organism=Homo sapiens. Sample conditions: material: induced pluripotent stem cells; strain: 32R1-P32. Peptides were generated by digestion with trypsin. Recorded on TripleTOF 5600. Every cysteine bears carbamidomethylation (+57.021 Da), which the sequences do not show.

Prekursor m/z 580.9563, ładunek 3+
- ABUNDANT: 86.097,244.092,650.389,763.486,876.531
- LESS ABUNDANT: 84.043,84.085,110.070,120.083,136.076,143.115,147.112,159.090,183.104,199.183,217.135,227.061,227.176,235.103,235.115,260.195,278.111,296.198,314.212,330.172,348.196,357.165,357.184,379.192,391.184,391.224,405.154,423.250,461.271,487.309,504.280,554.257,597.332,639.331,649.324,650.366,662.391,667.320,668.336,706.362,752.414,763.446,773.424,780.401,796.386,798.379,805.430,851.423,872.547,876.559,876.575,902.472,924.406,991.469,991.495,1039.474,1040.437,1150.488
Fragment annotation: 147.112 -> y1, 260.195 -> y2, 667.320 -> y5, 796.386 -> y6, 1039.474 -> y8, 227.176 -> b2, 314.212 -> b3, 461.271 -> b4, 649.324 -> y5-18, 1150.488 -> y9-17, 296.198 -> b3-18, 199.183 -> a2, 84.043 -> imm. E-18, 86.097 -> imm. L/I, 120.083 -> imm. F, 136.076 -> imm. Y
First choice: ILSFIQDQEEDYLK
Match confidence: secure
Molecular formula: C79H121N17O27
Precursor error: -8.4 ppm
Bond coverage: 8 of 13
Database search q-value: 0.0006
From protein: Condensin-2 complex subunit G2 (NCAPG2, Q86XI2)
Location: 858-871
Taxon: Homo sapiens
Order not shown by the fragments: I5-Q6, D7-Q8, E10-Y12